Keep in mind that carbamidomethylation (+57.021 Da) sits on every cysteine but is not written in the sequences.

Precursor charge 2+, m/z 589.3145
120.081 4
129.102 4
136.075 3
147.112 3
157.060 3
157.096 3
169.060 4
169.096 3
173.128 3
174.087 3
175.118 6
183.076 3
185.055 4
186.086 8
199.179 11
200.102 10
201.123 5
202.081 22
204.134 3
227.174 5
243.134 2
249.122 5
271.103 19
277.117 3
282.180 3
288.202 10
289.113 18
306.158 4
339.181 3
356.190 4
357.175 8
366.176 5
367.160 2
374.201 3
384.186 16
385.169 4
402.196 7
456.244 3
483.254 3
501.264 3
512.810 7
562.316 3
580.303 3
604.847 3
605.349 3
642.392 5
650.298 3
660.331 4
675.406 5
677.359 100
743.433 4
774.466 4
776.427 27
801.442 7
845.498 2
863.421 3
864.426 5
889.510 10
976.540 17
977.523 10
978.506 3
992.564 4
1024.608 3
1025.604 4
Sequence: SNSLVPYELR, probability 99%
Elemental formula: C52H84N14O17
Calculated mass: 1176.6139 Da
Error: +0.5 ppm
Explained intensity: 62%
Cleavages seen: 7 of 9
Precursor neutral mass: 1176.614 Da
Order not shown by the fragments: S1-N2, Y7-E8
Fragment ions: 677.359 y5, 776.427 y6, 202.081 b2, 271.103 b3-H2O, 289.113 b3, 976.540 y8, 384.186 b4-H2O, 889.510 y7, 288.202 y2, 402.196 b4, 175.118 y1, 201.123 int(SL), 385.169 b4-NH3, 185.055 b2-NH3, 660.331 y5-NH3, 483.254 b5-H2O, 339.181 y5(2+), 580.303 y4, 173.128 int(SL-CO), 501.264 b5, 374.201 a4, 174.087 a2, 136.075 Y immonium, 243.134 int(EL)

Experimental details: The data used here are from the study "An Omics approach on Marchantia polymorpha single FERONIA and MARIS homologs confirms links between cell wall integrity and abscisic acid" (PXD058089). The sample is from Marchantia polymorpha. Sample conditions: run type: fraction series; material: thallus with rhizoids; pooled conditions: Tak-1, Tak-2, Mpfer-1, Mpmri-1; extract: strong cation exchange fractionation; fraction: SCX fraction 7. Enzyme: trypsin. Peptides were fragmented with HCD and the spectra were recorded on Q Exactive Plus.